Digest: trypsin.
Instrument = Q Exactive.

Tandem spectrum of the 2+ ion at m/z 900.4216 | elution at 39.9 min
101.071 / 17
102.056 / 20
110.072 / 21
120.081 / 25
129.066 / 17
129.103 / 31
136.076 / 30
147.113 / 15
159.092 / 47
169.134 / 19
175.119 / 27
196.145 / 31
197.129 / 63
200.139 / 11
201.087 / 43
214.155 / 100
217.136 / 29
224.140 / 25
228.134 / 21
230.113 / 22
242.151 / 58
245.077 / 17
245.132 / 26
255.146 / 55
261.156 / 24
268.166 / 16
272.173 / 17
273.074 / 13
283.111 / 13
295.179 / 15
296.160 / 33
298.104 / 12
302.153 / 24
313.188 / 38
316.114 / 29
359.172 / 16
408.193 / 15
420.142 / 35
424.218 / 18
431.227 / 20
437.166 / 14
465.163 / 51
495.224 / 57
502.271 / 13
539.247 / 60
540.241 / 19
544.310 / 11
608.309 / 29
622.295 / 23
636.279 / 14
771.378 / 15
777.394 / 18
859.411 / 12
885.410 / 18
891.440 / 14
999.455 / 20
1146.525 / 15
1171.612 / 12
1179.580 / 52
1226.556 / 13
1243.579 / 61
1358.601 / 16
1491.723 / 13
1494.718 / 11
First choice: QLAEDPFNNYLSM(+15.99)NK
Certainty: firm
Elemental formula: C78H118N20O27S
Monoisotopic mass: 1798.8196 Da
Precursor mass error: +5.0 ppm
Explained intensity: 59%
Cleavages seen: 13 of 14
Observed mass: 1798.829 Da
Order not fixed by the main ion series: Q1-L2
Peak identities:
| m/z | ion |
|---|---|
| 101.07 | a1 |
| 102.06 | Imm-E |
| 120.08 | Imm-F |
| 129.10 | y1-H2O |
| 136.08 | Imm-Y |
| 147.11 | y1 |
| 201.09 | internal AE |
| 214.16 | a2 |
| 224.14 | b2-H2O |
| 242.15 | b2 |
| 245.08 | internal ED |
| 261.16 | y2 |
| 295.18 | b3-H2O |
| 296.16 | b3-NH3 |
| 298.10 | internal AED-H2O |
| 313.19 | b3 |
| 316.11 | internal AED |
| 359.17 | internal PFN |
| 408.19 | y3 |
| 424.22 | b4-H2O |
| 431.23 | y4-CH4SO |
| 495.22 | y4 |
| 539.25 | b5-H2O |
| 544.31 | y5-CH4SO |
| 608.31 | y5 |
| 622.30 | y10 2+ |
| 636.28 | internal PFNNY |
| 771.38 | y6 |
| 885.41 | y7 |
| 999.46 | y8 |
| 1146.53 | y9 |
| 1179.58 | y10-CH4SO |
| 1226.56 | y10-NH3 |
| 1243.58 | y10 |
| 1358.60 | y11 |